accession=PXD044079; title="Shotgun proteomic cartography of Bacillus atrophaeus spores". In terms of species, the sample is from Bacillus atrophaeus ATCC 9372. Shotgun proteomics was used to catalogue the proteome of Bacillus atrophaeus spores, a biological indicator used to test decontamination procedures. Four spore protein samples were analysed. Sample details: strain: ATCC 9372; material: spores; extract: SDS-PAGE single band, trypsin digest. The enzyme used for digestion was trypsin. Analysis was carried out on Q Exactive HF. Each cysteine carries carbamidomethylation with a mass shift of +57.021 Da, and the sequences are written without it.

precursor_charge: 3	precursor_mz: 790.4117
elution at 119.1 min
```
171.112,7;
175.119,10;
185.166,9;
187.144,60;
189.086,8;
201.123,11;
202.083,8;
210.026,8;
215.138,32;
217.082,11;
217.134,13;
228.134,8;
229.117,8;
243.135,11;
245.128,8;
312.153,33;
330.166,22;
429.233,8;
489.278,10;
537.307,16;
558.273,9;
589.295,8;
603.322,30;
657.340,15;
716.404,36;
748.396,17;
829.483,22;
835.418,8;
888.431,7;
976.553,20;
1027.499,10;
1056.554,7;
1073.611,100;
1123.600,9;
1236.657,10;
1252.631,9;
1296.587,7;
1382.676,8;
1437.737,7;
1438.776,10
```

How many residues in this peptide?
It contains 20 residues.

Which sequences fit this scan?
DTLVEVQFSNYPFLLNNTVR (99%)

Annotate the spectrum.
175.12 y1 | 187.14 int. TL-CO | 189.09 a2 | 201.12 int. TV | 202.08 int. SN | 215.14 int. TL | 217.08 b2 | 217.13 int. PF-CO | 228.13 int. VQ | 229.12 int. VE | 245.13 int. PF | 312.15 b3-H2O | 330.17 b3 | 429.23 b4 | 489.28 y4 | 537.31 y9++ | 558.27 b5 | 603.32 y5 | 657.34 b6 | 716.40 y6 | 829.48 y7 | 976.55 y8 | 1073.61 y9 | 1236.66 y10 | 1296.59 b11 | 1437.74 y12

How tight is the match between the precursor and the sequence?
The expected m/z is 790.4094, making the error +2.9 ppm.

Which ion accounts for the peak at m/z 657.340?
m/z 657.340 = b6; the first 6 residues (DTLVEV), charge 1+.

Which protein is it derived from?
Uncharacterized protein (BATR1942_18080, A0ABM5M356), residues 89 to 108.

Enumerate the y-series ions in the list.
y1, y4, y5, y6, y7, y8, y9, y10 and y12.